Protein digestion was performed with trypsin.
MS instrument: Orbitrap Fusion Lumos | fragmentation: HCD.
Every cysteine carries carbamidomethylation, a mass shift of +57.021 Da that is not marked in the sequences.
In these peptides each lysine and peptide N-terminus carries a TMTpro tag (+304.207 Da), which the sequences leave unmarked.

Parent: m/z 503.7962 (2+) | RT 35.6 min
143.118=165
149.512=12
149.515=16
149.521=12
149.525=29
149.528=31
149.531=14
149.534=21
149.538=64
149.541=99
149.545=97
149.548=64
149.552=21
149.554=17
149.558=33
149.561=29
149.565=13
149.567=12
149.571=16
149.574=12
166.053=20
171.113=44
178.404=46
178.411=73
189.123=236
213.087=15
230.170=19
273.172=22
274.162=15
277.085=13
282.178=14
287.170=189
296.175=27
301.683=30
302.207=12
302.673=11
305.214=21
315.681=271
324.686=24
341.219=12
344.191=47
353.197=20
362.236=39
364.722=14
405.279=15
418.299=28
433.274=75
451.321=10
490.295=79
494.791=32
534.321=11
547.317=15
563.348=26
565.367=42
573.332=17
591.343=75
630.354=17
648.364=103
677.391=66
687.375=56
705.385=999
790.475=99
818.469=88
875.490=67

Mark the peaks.
y2-H2O (171.113), y2 (189.123), y3 (302.207), whole tag (305.214), y4-H2O (341.219), b1 (362.236), a2 (405.279), b2 (433.274), b3 (490.295), precursor-H2O++ (494.791), a4 (563.348), b4-H2O (573.332), b4 (591.343), b5-H2O (630.354), b5 (648.364), a6 (677.391), b6-H2O (687.375), b6 (705.385), a7 (790.475), b7 (818.469), b8 (875.490)

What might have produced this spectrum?
GAGTGGLGL
Estimated confidence: 0.99